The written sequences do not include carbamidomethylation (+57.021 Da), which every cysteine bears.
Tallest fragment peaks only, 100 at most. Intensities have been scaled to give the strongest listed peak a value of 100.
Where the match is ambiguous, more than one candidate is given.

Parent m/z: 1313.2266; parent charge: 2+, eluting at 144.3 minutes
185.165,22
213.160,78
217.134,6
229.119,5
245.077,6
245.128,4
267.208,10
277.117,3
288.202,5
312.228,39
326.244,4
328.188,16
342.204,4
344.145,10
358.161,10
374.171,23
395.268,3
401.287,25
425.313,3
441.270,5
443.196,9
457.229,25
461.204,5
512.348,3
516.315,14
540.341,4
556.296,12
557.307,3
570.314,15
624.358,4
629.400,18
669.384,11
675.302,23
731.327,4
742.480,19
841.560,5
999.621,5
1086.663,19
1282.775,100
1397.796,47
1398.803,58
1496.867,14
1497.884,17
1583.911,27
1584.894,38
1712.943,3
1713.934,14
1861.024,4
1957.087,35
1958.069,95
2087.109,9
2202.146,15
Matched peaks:
y2: 288.202
y3: 401.287
y4: 516.315
y5: 629.400
y6: 742.480
y7: 841.560
y9: 999.621
y10: 1086.663
y12: 1282.775
y13: 1397.796
y14: 1496.867
y15: 1583.911
y16: 1712.943
y18: 1957.087
b2: 213.160
b3: 312.228
b4: 425.313
b5: 540.341
b6: 669.384
a2: 185.165
a5: 512.348
int PF-CO: 217.134
int LD: 229.119
int DE: 245.077
int PF: 245.128
int FE: 277.117
int LVL: 326.244
int VLD: 328.188
int ILD: 342.204
int LDE: 358.161
int EPF: 374.171
int LVLD: 441.270
int VLDE: 457.229
int PFES: 461.204
int PFESVD: 675.302
y13 isotope: 1398.803
Likeliest peptide: VLVLDEPFESVDPVSSAVILDILR
Confidence: secure, 99%
Molecular formula: C120H197N27O38
Precursor mass error: +2.8 ppm
Bond coverage: 18 of 23
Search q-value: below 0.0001
Stretches of unproven order: V1-L2, P7-F8, P13-V14, S16-A17, L23-R24

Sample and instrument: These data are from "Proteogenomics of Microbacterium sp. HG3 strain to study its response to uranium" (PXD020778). Derived from Microbacterium sp. Conditions of this sample: strain: HG3. Protease for the digest: trypsin. For these measurements the instrument was Q Exactive HF.